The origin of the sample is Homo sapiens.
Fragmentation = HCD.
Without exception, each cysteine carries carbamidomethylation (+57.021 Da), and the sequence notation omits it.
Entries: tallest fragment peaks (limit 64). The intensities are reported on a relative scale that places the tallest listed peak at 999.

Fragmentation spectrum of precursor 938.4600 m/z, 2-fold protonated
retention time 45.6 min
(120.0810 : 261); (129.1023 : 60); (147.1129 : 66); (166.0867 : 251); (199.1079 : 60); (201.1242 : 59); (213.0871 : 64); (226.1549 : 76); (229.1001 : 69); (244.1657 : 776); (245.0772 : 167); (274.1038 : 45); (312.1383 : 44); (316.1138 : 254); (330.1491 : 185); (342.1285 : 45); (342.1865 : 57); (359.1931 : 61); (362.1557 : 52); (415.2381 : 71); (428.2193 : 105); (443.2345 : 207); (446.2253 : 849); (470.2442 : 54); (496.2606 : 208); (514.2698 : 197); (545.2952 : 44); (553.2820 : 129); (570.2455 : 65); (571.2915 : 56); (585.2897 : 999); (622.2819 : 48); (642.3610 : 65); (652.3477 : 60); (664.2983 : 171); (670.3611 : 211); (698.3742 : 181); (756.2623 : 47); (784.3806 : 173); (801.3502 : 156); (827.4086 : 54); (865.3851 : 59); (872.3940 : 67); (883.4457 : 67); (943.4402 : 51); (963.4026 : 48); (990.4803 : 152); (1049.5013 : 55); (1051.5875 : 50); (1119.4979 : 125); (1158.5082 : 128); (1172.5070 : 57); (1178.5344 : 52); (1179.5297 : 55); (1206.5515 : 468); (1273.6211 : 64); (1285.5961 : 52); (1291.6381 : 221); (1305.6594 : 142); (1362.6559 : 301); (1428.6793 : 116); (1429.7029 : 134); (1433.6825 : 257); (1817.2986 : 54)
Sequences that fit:
* TPMLAGVSEYELPEDPK, 99%
Monoisotopic mass: 1874.8972 Da; Precursor error: +4.4 ppm; Share of listed intensity explained: 61%; Source protein: Fibroblast growth factor receptor 2 (FGFR2, P21802); Protein positions: 457-473; Organism: Homo sapiens; Precursor neutral mass: 1874.905 Da; Residues the ladder does not order: T1-P2, S8-E9, P13-E14
Fragment annotation: 585.2897 y5 | 244.1657 y2 | 1206.5515 y10 | 1362.6559 y12 | 1433.6825 y13 | 1291.6381 b12 | 670.3611 b7 | 496.2606 b5-H2O | 443.2345 b4 | 514.2698 b5 | 330.1491 b3 | 698.3742 y6 | 245.0772 ED internal | 990.4803 y8 | 553.2820 b6-H2O | 226.1549 y2-H2O | 415.2381 a4 | 229.1001 PM internal | 147.1129 y1 | 642.3610 a7 | 213.0871 DP internal | 1273.6211 b12-H2O | 359.1931 y3 | 652.3477 b7-H2O | 199.1079 b2 | 129.1023 y1-H2O | 342.1865 PML internal | 571.2915 b6 | 1179.5297 b11 M+1 | 1049.5013 b10 | 827.4086 y7 | 470.2442 PMLAG internal | 1178.5344 b11 | 342.1285 PED internal | 312.1383 b3-H2O